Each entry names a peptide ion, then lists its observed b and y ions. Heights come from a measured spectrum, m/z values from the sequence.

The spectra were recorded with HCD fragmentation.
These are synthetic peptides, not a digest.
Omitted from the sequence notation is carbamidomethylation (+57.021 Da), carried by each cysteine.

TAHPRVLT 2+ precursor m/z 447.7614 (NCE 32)
120.066 3 y1+
173.092 4 b2+
282.156 5 b5++
310.151 18 b3+
331.690 3 b6++
361.719 29 y6++
388.232 3 b7++
397.238 2 y7++
488.319 2 y4+
585.372 100 y5+
662.373 2 b6+
722.431 16 y6+
775.457 1 b7+
793.468 2 y7+

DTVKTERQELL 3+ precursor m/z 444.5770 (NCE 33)
132.102 100 y1+
217.082 42 b2+
245.186 7 y2+
316.150 4 b3+
415.722 7 b7++
479.751 13 b8++
508.790 4 y8++
544.273 95 b9++
558.325 3 y9++
600.815 10 b10++
888.479 5 y7+
1087.538 5 b9+

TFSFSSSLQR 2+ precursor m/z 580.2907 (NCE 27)
175.119 4 y1+
249.123 54 b2+
303.178 4 y2+
336.155 15 b3+
412.717 1 y7++
416.262 4 y3+
456.233 2 y8++
503.294 7 y4+
529.767 4 y9++
590.326 16 y5+
677.358 40 y6+
824.426 24 y7+
911.458 100 y8+

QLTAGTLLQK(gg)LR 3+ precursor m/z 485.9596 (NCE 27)
175.119 9 y1+
242.150 8 b2+
265.674 3 y3++
288.203 19 y2+
329.703 6 y4++
343.198 4 b3+
386.245 18 y5++
442.787 6 y6++
471.256 1 b5+
493.311 3 y7++
521.822 15 y8++
530.341 46 y3+
557.341 13 y9++
572.304 9 b6+
607.864 14 y10++
641.380 8 b11++
658.399 100 y4+
664.406 1 y11++
685.388 11 b7+
771.484 38 y5+
798.472 1 b8+
884.568 7 y6+
985.615 1 y7+
1042.637 3 y8+

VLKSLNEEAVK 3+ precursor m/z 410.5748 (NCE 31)
147.113 78 y1+
159.113 5 y3++
213.160 18 b2+
246.181 28 y2+
317.218 40 y3+
328.211 1 b6++
341.255 2 b3+
392.732 2 b7++
401.719 4 y7++
446.261 31 y4+
492.772 2 b9++
509.282 98 y9++
541.371 7 b5+
565.824 47 y10++
575.304 30 y5+
655.414 5 b6+
689.346 21 y6+
784.456 3 b7+
802.430 18 y7+
889.463 100 y8+
984.536 2 b9+
1017.557 3 y9+

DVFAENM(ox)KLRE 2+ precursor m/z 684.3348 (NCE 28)
148.060 3 y1+
215.103 40 b2+
304.162 18 y2+
362.171 31 b3+
403.713 3 y6++
417.246 13 y3+
433.208 13 b4+
468.234 10 y7++
503.753 38 y8++
562.251 3 b5+
577.287 100 y9++
610.808 15 b10++
626.821 15 y10++
692.376 7 y5+
806.419 25 y6+
823.329 2 b7+
935.461 30 y7+
1006.499 42 y8+
1064.508 3 b9+
1153.567 24 y9+

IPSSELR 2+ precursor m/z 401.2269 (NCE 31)
175.119 17 y1+
211.144 5 b2+
288.203 20 y2+
344.685 89 y6++
417.246 4 y3+
504.278 29 y4+
514.251 2 b5+
591.310 100 y5+
688.362 68 y6+

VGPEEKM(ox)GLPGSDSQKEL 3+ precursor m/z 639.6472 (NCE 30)
132.102 3 y1+
157.097 6 b2+
261.145 2 y2+
383.193 4 b4+
389.239 6 y3+
422.697 5 b8++
479.239 6 b9++
480.735 100 y9++
512.235 5 b5+
517.298 2 y4+
527.766 1 b10++
604.330 6 y5+
640.330 12 b6+
703.353 2 y13++
719.357 4 y6+
767.875 1 y14++
806.389 5 y7+
832.396 2 y15++
844.387 10 b8+
863.411 11 y8+
880.922 5 y16++
909.433 8 y17++
957.471 23 b9+
960.463 60 y9+

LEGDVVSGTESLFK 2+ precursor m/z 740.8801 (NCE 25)
147.113 5 y1+
243.134 50 b2+
294.181 8 y2+
300.155 7 b3+
407.265 2 y3+
415.182 30 b4+
494.297 6 y4+
514.251 32 b5+
613.319 19 b6+
619.817 2 y12++
623.340 3 y5+
684.338 4 y13++
700.351 4 b7+
724.388 5 y6+
757.373 1 b8+
781.409 34 y7+
868.441 100 y8+
967.509 84 y9+
1066.578 19 y10+
1074.495 1 b11+
1181.605 7 y11+
1187.579 1 b12+
1238.626 54 y12+
1367.669 5 y13+